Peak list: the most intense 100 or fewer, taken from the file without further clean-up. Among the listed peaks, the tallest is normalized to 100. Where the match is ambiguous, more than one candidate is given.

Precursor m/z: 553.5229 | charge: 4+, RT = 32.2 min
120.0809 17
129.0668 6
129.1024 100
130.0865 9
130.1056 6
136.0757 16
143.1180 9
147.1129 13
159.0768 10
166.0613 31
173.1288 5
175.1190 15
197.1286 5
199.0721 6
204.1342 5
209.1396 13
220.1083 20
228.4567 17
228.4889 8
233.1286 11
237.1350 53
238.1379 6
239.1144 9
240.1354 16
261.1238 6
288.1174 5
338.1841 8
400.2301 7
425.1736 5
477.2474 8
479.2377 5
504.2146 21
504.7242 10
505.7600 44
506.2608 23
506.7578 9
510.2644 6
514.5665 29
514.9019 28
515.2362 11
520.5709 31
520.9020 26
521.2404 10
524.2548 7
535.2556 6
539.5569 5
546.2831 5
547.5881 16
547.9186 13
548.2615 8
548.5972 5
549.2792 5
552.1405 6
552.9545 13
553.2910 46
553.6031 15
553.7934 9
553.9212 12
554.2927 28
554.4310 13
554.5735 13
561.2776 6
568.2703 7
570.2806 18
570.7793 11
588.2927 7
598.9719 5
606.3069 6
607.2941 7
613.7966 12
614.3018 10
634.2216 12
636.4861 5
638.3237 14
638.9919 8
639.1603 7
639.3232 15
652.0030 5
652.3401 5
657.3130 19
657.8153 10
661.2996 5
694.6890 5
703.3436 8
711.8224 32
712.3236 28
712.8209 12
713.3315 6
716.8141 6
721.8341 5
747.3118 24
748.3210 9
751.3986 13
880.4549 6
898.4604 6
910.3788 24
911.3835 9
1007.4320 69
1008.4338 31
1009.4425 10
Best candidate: EEIRAGLESSEGGGGPERPGAR (prob. 99%)
PTMs: none
Molecular formula: C89H147N31O35
Calculated mass: 2210.0676 Da
Backbone bonds with an ion: 8 of 21
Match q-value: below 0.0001
Protein: Stearoyl-CoA desaturase 5 (SCD5, Q86SK9)
Neutral mass: 2210.062 Da
Identified fragments: 175.1190 -> y1, 400.2301 -> y4, 477.2474 -> y10 2+, 505.7600 -> y11 2+, 570.2806 -> y12 2+, 613.7966 -> y13 2+, 657.3130 -> y14 2+, 721.8341 -> y15 2+, 898.4604 -> b8, 561.2776 -> y12-H2O 2+, 510.2644 -> b4-H2O, 638.3237 -> b6-H2O, 880.4549 -> b8-H2O, 506.2608 -> y11 2+ 13C, 506.7578 -> y11 2+ 13C2, 570.7793 -> y12 2+ 13C, 614.3018 -> y13 2+ 13C, 657.8153 -> y14 2+ 13C

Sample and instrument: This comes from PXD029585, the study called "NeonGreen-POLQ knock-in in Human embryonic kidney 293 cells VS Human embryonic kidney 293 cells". Sample from Homo sapiens. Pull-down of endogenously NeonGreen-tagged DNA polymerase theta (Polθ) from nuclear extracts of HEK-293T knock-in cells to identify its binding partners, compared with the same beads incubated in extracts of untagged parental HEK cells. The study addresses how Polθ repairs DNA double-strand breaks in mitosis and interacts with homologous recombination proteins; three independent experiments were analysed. Sample conditions: strain: HEK-293T; material: nuclear extract; extract: mNeonGreen-Trap immunoprecipitation. Cleavage enzyme: trypsin. Recorded with HCD fragmentation (instrument: Orbitrap Exploris 480).